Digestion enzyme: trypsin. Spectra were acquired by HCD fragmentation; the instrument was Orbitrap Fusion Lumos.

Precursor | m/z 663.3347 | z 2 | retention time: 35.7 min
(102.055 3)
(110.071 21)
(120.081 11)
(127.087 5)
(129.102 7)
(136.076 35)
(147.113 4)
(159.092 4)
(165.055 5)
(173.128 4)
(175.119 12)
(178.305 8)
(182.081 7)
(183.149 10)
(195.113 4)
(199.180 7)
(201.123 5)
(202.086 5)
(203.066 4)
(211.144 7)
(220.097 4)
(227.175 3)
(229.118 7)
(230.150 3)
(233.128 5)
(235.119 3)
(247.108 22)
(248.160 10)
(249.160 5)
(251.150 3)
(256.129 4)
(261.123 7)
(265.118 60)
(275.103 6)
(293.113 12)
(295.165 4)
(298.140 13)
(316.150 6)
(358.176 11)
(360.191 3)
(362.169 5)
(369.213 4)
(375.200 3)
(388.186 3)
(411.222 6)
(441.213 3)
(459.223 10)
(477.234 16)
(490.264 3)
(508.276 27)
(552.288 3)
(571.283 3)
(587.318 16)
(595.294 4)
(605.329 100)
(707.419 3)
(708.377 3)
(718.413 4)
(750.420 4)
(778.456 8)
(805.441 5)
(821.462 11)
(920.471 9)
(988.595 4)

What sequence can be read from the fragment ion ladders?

Precursor: m/z 663.3347; charge: 2+; neutral mass: 1324.655 Da.

y series, read from the C-terminus, beginning at water plus a proton (19.018):
y1 147.113: +128.095 = K
y2 248.160: +101.047 = T
y3 411.222: +163.062 = Y
y4 508.276: +97.054 = P
y5 605.329: +97.053 = P
y6 718.413: +113.084 = L/I
y7 805.441: +87.028 = S
y8 920.471: +115.030 = D
Spacing between the final y ion and MH+: 405.19 = a stretch that the mass alone does not identify

Together the steps give [405.19]DSLPPYTK, with each open stretch written as its mass. L is written for L/I.

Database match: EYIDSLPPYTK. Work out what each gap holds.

EYI weighs 405.190, for the gap of 405.19.
Its calculated mass is 1324.655 Da, and the precursor gives 1324.655.

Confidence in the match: confident
Matched peaks: 102.055 = a1; 129.102 = y1-H2O; 136.076 = Imm-Y; 147.113 = y1; 173.128 = internal SL-CO; 183.149 = internal LP-CO; 195.113 = internal PP; 201.123 = internal SL; 203.066 = internal DS; 211.144 = internal LP; 229.118 = internal ID; 230.150 = y2-H2O; 233.128 = internal PY-CO; 248.160 = y2; 261.123 = internal PY; 265.118 = a2; 275.103 = b2-H2O; 293.113 = b2; 298.140 = internal IDS-H2O; 316.150 = internal IDS; 358.176 = internal PPY; 362.169 = internal PYT; 388.186 = b3-H2O; 411.222 = y3; 459.223 = internal PPYT; 490.264 = y4-H2O; 508.276 = y4; 587.318 = y5-H2O; 605.329 = y5; 718.413 = y6; 805.441 = y7; 920.471 = y8